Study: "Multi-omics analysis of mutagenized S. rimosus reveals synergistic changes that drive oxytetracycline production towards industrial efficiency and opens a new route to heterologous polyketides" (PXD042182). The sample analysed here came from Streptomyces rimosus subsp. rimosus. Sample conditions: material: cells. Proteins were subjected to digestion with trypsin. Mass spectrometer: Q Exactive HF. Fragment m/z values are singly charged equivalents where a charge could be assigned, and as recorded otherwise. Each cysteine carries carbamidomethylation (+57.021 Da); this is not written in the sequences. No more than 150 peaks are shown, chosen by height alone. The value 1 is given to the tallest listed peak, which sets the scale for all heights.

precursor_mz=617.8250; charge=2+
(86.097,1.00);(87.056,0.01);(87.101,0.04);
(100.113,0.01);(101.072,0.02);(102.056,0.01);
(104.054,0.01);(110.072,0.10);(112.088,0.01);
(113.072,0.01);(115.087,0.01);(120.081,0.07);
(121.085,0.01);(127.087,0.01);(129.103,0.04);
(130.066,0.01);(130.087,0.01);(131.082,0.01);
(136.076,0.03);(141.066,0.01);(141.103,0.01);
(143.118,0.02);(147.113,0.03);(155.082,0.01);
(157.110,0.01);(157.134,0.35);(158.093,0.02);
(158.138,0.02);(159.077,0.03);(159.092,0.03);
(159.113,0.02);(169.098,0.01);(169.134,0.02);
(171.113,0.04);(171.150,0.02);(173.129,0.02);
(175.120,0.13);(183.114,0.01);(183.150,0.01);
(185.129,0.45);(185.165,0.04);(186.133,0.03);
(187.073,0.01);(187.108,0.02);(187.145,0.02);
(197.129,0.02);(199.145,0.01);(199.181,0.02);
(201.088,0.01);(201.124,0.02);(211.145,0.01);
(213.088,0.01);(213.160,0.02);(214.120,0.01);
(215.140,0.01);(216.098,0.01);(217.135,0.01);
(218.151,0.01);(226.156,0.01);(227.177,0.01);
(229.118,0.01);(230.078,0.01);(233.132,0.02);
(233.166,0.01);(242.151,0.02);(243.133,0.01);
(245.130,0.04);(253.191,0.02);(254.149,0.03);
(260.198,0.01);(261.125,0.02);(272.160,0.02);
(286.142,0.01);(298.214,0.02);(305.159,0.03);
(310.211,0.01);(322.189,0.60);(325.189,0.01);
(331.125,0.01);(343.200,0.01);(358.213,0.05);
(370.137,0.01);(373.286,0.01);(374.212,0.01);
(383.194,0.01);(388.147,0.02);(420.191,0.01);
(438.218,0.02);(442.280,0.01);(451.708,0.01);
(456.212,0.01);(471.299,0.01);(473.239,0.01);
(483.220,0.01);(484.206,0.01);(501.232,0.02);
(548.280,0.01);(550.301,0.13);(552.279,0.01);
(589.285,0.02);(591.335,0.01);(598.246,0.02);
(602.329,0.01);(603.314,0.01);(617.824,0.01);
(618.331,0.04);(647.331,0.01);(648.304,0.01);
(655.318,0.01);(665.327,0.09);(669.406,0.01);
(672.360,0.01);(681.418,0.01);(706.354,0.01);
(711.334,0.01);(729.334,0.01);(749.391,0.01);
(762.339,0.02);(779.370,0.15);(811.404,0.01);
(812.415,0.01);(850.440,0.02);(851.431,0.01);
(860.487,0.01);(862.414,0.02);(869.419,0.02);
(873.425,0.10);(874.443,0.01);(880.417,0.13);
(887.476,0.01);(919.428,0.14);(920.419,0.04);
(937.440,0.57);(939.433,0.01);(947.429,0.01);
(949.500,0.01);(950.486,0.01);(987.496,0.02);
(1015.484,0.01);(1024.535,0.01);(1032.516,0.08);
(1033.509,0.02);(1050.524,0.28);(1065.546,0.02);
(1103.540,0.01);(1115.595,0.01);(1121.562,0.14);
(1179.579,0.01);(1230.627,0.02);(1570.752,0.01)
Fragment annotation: 175.120 y(1) +R, 322.189 y(2) +F, 550.301 y(4) +ID, 665.327 y(5) +D, 779.370 y(6) +N, 880.417 y(7) +T, 937.440 y(8) +G, 1050.524 y(9) +L, 1121.562 y(10) +A, 185.129 b(2) +IA, 298.214 b(3) +L, 157.110 y(1)-H2O, 158.093 y(1)-NH3, 305.159 y(2)-NH3, 420.191 y(3)-NH3, 648.304 y(5)-NH3, 762.339 y(6)-NH3, 862.414 y(7)-H2O, 919.428 y(8)-H2O, 920.419 y(8)-NH3, 1032.516 y(9)-H2O, 552.279 y(10)-H2O++, 157.134 a(2), 617.824 p++, 131.082 GT-CO internal, 141.066 GT-H2O internal, 143.118 LG-CO internal, 159.077 GT internal, 171.113 LG internal, 201.124 DI-CO internal, 216.098 TN internal, 229.118 DI internal, 230.078 ND internal, 242.151 ALG internal, 254.149 LGT-H2O internal, 272.160 LGT internal, 331.125 TND internal, 343.200 ALGT internal, 388.147 GTND internal, 86.097 imm L/I, 87.056 imm N, 112.088 imm R-NH3, 120.081 imm F, 87.101 imm L/I 13C, 121.085 imm F 13C, 158.138 a(2) 13C, 186.133 b(2) 13C
Putative IDs:
- IALGTNDIDFR | 0.99
Modifications: none | Share of listed intensity explained: 75% | Bonds covered: 9 of 10 | Protein's organism: Streptomyces rimosus | Observed mass: 1233.635 Da